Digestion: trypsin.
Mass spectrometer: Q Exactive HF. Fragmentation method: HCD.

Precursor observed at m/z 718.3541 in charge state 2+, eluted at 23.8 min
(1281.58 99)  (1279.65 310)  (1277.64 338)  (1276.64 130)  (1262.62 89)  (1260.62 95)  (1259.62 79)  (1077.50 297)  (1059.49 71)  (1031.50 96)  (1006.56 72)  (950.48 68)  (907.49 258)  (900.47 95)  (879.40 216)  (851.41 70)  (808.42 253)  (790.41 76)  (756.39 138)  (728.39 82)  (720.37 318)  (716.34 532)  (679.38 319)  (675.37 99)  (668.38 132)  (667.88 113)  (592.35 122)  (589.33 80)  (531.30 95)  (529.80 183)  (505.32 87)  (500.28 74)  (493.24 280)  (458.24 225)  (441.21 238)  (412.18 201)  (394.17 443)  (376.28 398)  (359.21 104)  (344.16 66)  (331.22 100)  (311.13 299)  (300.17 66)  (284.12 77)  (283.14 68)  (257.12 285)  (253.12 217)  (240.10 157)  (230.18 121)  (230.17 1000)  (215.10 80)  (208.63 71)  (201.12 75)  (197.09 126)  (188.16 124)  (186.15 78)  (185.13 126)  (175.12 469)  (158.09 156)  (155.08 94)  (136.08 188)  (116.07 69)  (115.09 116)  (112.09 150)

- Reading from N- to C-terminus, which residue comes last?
  Arginine [R].

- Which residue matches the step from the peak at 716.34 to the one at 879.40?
  They sit 163.06 apart, and that matches tyrosine (Y) (residue mass 163.06).

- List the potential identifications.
  (+229.16)-ENQDYVPGER, probability 0.99

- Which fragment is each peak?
  cleaved tag: 230.17
b4+: 716.34
y1+: 175.12
y6+: 720.37
y9+: 1077.50
y4-NH3+: 441.21
y4+: 458.24
b5+: 879.40
Imm-Y: 136.08
y1-NH3+: 158.09
Imm-R-NH3: 112.09
b1+: 359.21
a1+: 331.22
internal PGE: 284.12
y9-H2O+: 1059.49
a5+: 851.41
y3-NH3+: 344.16

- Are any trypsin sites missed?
  No site was missed.

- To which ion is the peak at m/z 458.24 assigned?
  Assignment for m/z 458.24: y4+, i.e. the last 4 residues (PGER), charge 1+.

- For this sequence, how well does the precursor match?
  With a calculated m/z of 718.3544, the error comes to -0.4 ppm.

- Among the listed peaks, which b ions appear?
  b1, b4 and b5.